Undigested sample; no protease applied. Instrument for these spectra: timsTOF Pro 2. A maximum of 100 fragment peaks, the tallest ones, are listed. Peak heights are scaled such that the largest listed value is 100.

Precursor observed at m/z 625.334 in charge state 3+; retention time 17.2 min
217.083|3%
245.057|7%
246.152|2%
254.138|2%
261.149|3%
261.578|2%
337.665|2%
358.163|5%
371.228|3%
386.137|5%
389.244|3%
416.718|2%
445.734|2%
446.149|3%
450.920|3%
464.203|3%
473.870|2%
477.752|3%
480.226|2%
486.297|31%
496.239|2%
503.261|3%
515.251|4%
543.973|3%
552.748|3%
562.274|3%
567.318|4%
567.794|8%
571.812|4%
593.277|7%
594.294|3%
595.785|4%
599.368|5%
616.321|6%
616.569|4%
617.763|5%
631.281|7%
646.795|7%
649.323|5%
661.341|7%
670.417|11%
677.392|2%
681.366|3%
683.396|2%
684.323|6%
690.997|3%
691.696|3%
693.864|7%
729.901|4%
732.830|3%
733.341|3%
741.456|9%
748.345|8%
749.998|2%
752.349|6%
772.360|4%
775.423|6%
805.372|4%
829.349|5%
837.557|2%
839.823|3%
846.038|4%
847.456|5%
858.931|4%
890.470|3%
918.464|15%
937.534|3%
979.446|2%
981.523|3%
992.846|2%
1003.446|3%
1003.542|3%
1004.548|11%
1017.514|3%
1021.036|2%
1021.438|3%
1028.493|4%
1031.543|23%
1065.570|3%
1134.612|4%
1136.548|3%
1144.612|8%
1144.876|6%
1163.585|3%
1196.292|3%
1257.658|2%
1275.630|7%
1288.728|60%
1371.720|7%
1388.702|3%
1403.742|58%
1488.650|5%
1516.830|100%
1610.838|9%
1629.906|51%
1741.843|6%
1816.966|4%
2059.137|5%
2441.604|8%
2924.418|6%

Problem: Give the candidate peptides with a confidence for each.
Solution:
1. DEILDYRDLAALPKNK, probability 99%

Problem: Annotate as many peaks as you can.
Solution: 217.083: a2, 261.149: y2, 358.163: b3, 371.228: y7^2, 389.244: y3, 486.297: y4, 543.973: y14^3, 594.294: b10-17^2, 599.368: y5, 670.417: y6, 693.864: y12-17^2, 741.456: y7, 1003.446: b8-17, 1275.630: b11, 1288.728: y11, 1388.702: b12, 1403.742: y12, 1516.830: y13, 1629.906: y14